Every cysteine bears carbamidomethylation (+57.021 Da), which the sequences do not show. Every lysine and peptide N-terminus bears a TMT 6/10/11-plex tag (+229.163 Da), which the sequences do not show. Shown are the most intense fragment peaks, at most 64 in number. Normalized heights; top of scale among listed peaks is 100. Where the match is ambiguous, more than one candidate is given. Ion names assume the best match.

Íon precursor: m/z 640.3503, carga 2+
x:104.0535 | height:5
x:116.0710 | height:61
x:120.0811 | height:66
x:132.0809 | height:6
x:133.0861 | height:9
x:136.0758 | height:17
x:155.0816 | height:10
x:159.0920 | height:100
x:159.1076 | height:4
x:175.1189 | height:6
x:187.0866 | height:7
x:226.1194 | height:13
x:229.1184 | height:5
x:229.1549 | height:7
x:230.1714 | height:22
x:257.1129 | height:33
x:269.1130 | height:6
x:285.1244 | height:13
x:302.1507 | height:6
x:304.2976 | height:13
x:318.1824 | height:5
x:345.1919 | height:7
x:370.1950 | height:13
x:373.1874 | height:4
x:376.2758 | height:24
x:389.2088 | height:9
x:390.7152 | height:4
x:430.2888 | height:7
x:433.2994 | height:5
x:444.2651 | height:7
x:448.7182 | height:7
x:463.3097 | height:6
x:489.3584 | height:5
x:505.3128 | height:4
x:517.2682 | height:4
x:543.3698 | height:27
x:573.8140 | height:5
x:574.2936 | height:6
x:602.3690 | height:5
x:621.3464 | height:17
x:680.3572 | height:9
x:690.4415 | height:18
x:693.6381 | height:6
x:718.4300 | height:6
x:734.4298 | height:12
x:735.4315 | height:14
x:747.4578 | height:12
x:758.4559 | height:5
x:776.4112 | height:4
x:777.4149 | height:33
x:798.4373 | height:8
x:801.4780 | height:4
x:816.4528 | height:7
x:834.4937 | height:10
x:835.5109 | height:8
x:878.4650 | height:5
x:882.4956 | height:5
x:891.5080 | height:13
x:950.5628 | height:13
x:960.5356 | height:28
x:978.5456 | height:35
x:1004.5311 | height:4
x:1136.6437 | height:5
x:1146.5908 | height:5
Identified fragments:
y1	116.0710
y2	302.1507
b2	430.2888
b3	543.3698
b4	690.4415
b5	747.4578
b6	834.4937
b7	891.5080
b8	978.5456
b8-H2O	960.5356
internal-LFG	318.1824
immonium F	120.0811
immonium W	159.0920
cleaved tag	230.1714
Match: SLLFGSGSWP, 0.99
Formula: C58[13C]4H91N12[15N]O16
Monoisotopic mass: 1278.6811 Da
Bonds covered: 8 of 9
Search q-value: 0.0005
Protein's organism: Rattus norvegicus
Measured neutral mass: 1278.686 Da

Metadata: Taxonomy: Rattus norvegicus. Sample details: material: adenohypophysis; multiplexed conditions: negative control and GnRH (gonadorelin) treated. For digestion, trypsin was used. MS instrument: Q Exactive HF | fragmentation: HCD.